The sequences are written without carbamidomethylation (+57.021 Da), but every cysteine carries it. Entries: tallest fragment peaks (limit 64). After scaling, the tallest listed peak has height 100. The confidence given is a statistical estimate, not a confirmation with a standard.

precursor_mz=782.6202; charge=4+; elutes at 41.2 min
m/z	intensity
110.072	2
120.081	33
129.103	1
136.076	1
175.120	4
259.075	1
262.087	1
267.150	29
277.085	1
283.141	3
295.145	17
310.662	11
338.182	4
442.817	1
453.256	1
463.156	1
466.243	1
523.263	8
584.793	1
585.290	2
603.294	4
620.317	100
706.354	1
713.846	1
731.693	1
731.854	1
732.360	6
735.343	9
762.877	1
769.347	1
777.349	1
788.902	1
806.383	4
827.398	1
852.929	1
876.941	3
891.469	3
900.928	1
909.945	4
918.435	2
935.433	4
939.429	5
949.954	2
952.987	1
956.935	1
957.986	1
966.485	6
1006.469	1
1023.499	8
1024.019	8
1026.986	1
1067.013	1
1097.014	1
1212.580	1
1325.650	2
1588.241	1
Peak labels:
y1: 175.120
y2: 338.182
y3: 466.243
y4: 523.263
y5: 620.317
y5++: 310.662
y6: 735.343
y7: 806.383
y8: 935.433
b2: 295.145
b11: 1212.580
b12: 1325.650
b13++: 731.854
b15++: 852.929
b16++: 909.945
b17++: 966.485
b18++: 1023.499
b19++: 1097.014
b19+++: 731.693
y5-NH3: 603.294
y16-NH3++: 949.954
b16-H2O++: 900.928
b17-NH3++: 957.986
a2: 267.150
internal M(+15.99)E-H2O: 259.075
internal NM(+15.99): 262.087
internal M(+15.99)E: 277.085
internal PGQ: 283.141
immonium H: 110.072
immonium F: 120.081
immonium Y: 136.076
Sequence: FFVSSSQGRSELHIENLNM(+15.99)EADPGQYR (confidence 99%)
Bonds covered: 16 of 26; From protein: Basigin (BSG, P35613); Residues: 274-300; Organism: Homo sapiens; Precursor neutral mass: 3126.452 Da

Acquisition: Species sampled: Homo sapiens. The proteins underwent trypsin digestion. Dissociation method: HCD.